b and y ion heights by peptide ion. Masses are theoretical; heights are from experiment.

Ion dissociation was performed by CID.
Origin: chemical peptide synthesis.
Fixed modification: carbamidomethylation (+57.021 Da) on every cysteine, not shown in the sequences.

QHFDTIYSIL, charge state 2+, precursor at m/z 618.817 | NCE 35
245.1860 12 y2
332.2180 12 y3
453.2112 12 b7(2+)
495.2813 36 y4
496.7273 42 b8(2+)
528.2201 3 b4
553.2693 100 b9(2+)
742.3519 36 b6
905.4152 39 b7
992.4472 48 b8
1105.5312 12 b9

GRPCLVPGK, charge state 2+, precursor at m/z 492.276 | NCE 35
147.1128 4 y1
204.1343 6 y2
214.1299 2 b2
301.1870 62 y3
342.1865 3 b6(2+)
385.7151 2 y7(2+)
390.7129 3 b7(2+)
400.2554 3 y4
463.7657 4 y8(2+)
471.2133 2 b4
584.2973 4 b5
683.3657 100 b6
770.4229 5 y7
837.4399 4 b8

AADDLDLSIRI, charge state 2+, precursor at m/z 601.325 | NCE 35
258.1085 3 b3
288.2030 13 y2
373.1354 5 b4
401.2871 11 y3
415.2607 3 y7(2+)
472.7742 1 y8(2+)
486.2195 17 b5
488.3191 41 y4
530.2877 3 y9(2+)
535.7775 100 b10(2+)
565.8062 3 y10(2+)
714.3304 14 b7
716.4301 29 y6
801.3625 7 b8
829.5142 6 y7
914.4465 5 b9
944.5411 5 y8
1059.5681 8 y9
1070.5476 5 b10